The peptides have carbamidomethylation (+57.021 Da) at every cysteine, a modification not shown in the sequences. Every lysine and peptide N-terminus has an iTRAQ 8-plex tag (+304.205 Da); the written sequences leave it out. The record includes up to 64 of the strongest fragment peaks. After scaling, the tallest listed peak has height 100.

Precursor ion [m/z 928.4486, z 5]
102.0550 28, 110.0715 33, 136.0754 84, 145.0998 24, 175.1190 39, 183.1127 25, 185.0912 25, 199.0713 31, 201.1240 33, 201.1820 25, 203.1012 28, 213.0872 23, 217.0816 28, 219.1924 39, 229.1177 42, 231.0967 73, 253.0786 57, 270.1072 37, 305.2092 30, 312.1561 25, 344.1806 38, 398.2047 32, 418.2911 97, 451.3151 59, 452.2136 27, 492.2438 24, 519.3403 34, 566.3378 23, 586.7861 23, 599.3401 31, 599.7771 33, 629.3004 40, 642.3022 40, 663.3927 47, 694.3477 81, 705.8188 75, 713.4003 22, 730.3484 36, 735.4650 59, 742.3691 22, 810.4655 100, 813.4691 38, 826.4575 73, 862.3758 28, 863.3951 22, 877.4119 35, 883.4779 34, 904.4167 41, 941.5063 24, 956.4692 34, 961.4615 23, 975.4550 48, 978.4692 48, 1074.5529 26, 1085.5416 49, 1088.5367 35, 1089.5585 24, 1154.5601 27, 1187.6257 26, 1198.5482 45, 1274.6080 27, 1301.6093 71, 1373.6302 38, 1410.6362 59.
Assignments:
y1+: 175.1190
y4+: 492.2438
y5+: 629.3004
y6+: 730.3484
y7+: 877.4119
y8+: 978.4692
y10+: 1198.5482
y10++: 599.7771
y12+: 1410.6362
y12++: 705.8188
y16++: 904.4167
b1+: 418.2911
b2+: 519.3403
b4+: 663.3927
b5+: 826.4575
b6+: 883.4779
b8+: 1085.5416
b10+: 1301.6093
b9-H2O+: 1154.5601
internal-VT-H2O: 183.1127
internal-PS: 185.0912
internal-SE-H2O: 199.0713
internal-VT: 201.1240
internal-TE-CO: 203.1012
internal-PD: 213.0872
internal-SE: 217.0816
internal-EV: 229.1177
internal-TE: 231.0967
internal-PDG: 270.1072
internal-TEL: 344.1806
internal-PSVN: 398.2047
imm. E: 102.0550
imm. H: 110.0715
imm. Y: 136.0754
Ranked matches: {"LTSGYGSDSEVTELLDAYDFHILPSVNPDGYTFTHTSER": "90%"}
Formula: C199[13C]7H305N50[15N]O71 | Explained intensity: 58% | Backbone bonds with an ion: 16 of 38 | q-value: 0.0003 | Organism: Penaeus vannamei | Observed mass: 4637.207 Da

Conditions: This sample is of Penaeus vannamei origin. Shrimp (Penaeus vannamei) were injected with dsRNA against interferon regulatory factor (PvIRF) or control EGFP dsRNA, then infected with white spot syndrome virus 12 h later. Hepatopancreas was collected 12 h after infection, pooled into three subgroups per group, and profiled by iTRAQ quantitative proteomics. The digestion used trypsin. For these measurements the instrument was Q Exactive HF.